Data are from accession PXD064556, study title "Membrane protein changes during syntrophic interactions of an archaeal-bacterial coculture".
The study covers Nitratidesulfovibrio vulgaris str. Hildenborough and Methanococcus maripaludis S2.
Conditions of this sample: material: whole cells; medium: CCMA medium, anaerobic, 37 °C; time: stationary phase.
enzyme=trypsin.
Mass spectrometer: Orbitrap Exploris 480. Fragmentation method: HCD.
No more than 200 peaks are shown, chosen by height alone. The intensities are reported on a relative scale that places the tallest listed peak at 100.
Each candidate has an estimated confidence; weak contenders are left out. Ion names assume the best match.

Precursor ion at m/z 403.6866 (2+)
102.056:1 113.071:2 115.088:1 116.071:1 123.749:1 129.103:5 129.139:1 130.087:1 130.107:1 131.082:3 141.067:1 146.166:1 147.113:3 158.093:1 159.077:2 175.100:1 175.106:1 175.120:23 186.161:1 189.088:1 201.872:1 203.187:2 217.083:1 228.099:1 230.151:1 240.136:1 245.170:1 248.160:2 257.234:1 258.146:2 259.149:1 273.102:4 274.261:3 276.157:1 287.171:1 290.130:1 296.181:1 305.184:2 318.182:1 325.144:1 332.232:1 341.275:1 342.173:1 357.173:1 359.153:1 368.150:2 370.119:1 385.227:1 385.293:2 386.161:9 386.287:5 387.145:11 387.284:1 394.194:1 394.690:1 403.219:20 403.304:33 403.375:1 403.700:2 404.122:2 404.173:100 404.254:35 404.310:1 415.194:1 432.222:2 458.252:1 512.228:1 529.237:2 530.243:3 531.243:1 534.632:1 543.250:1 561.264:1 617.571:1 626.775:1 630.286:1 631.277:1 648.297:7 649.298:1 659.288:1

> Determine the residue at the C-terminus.
K, lysine.

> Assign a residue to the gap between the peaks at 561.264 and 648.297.
The observed gap, 87.033, agrees with the residue mass of serine (S), 87.032.

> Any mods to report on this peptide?
Modifications to report: none.

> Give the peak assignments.
102.056 imm. E, 129.103 y1-H2O, 130.087 y1-NH3, 130.107 y1-H2O M+1, 131.082 a2, 141.067 b2-H2O, 147.113 y1, 159.077 b2, 228.099 b3-H2O, 318.182 y3, 415.194 y4-NH3, 432.222 y4, 543.250 y5-H2O, 561.264 y5, 630.286 y6-H2O, 631.277 y6-NH3, 648.297 y6, 649.298 y6 M+1

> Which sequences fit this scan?
- GTSENGNK [almost certain]

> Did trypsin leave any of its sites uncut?
There are none.